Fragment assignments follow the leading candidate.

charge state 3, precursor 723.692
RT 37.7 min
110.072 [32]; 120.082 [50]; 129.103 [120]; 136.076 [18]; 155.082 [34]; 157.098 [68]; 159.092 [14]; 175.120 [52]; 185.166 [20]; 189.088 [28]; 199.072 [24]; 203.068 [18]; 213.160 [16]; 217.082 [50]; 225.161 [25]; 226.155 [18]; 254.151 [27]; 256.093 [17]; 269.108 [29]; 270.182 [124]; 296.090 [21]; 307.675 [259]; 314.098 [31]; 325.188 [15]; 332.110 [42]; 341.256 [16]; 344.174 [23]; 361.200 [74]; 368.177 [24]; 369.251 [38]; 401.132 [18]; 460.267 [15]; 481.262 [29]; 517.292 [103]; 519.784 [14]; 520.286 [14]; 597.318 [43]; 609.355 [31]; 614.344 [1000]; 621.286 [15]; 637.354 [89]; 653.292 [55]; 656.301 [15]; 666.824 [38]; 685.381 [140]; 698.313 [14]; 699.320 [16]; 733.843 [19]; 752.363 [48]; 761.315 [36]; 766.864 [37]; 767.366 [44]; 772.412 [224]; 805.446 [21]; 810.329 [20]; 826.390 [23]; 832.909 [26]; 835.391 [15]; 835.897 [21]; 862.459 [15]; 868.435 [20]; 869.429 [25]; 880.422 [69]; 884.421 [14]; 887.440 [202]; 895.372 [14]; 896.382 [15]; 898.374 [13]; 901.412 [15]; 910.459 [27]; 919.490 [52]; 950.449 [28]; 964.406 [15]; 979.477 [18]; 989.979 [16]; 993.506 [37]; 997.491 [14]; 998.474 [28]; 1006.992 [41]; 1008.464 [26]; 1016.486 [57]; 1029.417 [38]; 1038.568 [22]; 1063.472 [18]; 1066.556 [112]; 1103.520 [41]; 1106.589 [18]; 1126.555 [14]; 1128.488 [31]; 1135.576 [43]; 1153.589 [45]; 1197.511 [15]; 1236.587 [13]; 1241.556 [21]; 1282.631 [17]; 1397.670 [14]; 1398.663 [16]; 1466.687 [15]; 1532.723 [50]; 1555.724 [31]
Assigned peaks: imm. H at 110.072 | imm. F at 120.082 | a2 at 129.103 | internal PG at 155.082 | b2 at 157.098 | imm. W at 159.092 | y1 at 175.120 | internal VL-CO at 185.166 | internal SE-CO at 189.088 | internal SE-H2O at 199.072 | internal DS at 203.068 | internal VL at 213.160 | internal SE at 217.082 | internal PGV at 254.151 | internal MH at 269.108 | b3 at 270.182 | y5++ at 307.675 | internal SED-H2O at 314.098 | internal APGV at 325.188 | internal SED at 332.110 | a4 at 341.256 | y2-NH3 at 344.174 | y2 at 361.200 | internal VMH at 368.177 | b4 at 369.251 | y3 at 460.267 | internal LVMH at 481.262 | y4 at 517.292 | y5-NH3 at 597.318 | a6 at 609.355 | y5 at 614.344 | b6 at 637.354 | y6 at 685.381 | b15-H2O++ at 733.843 | y15++ at 766.864 | y15++ isotope at 767.366 | y7 at 772.412 | b8 at 805.446 | y16-H2O++ at 826.390 | y16++ at 835.391 | y16++ isotope at 835.897 | b9 at 862.459 | y8-H2O at 869.429 | y8 at 887.440 | b10 at 919.490 | y18++ at 950.449 | y9-H2O at 998.474 | y19++ at 1006.992 | y9 at 1016.486 | a11 at 1038.568 | b11 at 1066.556 | y10 at 1103.520 | b12-H2O at 1135.576 | b12 at 1153.589 | b13 at 1282.631 | b14 at 1397.670 | b14 isotope at 1398.663 | b15-H2O at 1466.687 | y15 at 1532.723 | b16 at 1555.724
Peptide call: GVLVMHPAGGFSEDSAPGVWR, confident, 99%
Modifications: none; Explained intensity: 81%; Bond coverage: 18 of 20; Protein: E3 ubiquitin-protein ligase pellino homolog 3 (PELI3, Q8N2H9)

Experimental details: The sample originates from Homo sapiens. Fragmentation method: HCD.